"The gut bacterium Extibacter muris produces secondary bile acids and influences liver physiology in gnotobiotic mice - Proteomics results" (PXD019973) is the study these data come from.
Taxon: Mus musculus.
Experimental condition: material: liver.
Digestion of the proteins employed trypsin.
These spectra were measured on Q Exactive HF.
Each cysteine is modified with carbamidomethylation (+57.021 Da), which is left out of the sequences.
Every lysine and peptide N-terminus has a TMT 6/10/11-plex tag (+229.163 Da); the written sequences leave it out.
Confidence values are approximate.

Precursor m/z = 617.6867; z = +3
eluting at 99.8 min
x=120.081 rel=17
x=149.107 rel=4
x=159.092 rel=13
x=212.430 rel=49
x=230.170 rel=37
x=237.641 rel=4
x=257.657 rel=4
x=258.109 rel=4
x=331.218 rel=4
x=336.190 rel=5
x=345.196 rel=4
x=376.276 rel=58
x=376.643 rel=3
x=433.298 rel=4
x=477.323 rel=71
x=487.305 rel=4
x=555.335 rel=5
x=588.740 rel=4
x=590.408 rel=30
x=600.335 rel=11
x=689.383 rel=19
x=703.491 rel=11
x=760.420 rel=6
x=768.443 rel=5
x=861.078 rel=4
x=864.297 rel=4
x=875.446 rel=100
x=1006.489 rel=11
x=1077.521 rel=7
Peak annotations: immonium W (159.092), cleaved tag (230.170), AAD internal (258.109), b1 (331.218), y1 (376.276), y2 (477.323), y3 (590.408), b3-H2O (600.335), b4 (689.383), y4 (703.491), b5 (760.420), b6 (875.446), b7 (1006.489), b8 (1077.521)
Candidates:
  TWTAADMAALITK, 99%
Molecular formula: C78[13C]8H141N17[15N]2O23S; Calculated mass: 1850.0378 Da; Precursor mass error: +0.3 ppm; Backbone bonds with an ion: 10 of 12